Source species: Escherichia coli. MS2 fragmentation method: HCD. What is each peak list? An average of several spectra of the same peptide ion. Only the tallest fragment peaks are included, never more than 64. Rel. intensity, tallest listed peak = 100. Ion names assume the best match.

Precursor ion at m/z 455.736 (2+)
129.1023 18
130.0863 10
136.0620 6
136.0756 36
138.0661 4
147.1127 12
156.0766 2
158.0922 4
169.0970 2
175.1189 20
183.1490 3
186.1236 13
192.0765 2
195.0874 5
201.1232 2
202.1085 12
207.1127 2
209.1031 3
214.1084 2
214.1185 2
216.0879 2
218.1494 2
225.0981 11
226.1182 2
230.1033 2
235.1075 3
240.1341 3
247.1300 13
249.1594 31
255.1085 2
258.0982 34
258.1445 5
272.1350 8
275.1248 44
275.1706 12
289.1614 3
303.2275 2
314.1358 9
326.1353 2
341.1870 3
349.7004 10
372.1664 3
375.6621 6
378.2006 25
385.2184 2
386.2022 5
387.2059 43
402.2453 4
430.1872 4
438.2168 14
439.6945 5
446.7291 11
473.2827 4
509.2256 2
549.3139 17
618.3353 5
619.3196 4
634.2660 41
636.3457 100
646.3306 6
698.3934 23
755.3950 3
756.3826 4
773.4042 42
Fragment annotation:
| m/z | ion |
|---|---|
| 158.09 | y1-NH3+ |
| 175.12 | y1+ |
| 207.11 | SF-CO internal |
| 225.10 | HS internal |
| 235.11 | SF internal |
| 247.13 | a2+ |
| 272.14 | y2-NH3+ |
| 275.12 | b2+ |
| 289.16 | y2+ |
| 372.17 | HSF internal |
| 378.20 | y6-H2O++ |
| 385.22 | y3-NH3+ |
| 387.21 | y6++ |
| 402.25 | y3+ |
| 446.73 | parent-H2O++ |
| 509.23 | b4+ |
| 549.31 | y4+ |
| 618.34 | y5-H2O+ |
| 619.32 | y5-NH3+ |
| 636.35 | y5+ |
| 755.40 | y6-H2O+ |
| 756.38 | y6-NH3+ |
| 773.40 | y6+ |
Putative peptide: HHSFINR
Conf.: firm, 99%
Next best: none close
Calculated monoisotopic mass: 909.4569 Da
Intensity explained: 51%
Cleavages seen: 6 of 6
Protein match: Universal stress protein D (uspD, P0AAB8)
Protein positions: 112-118
Protein's organism: Escherichia coli
Order taken from the database: none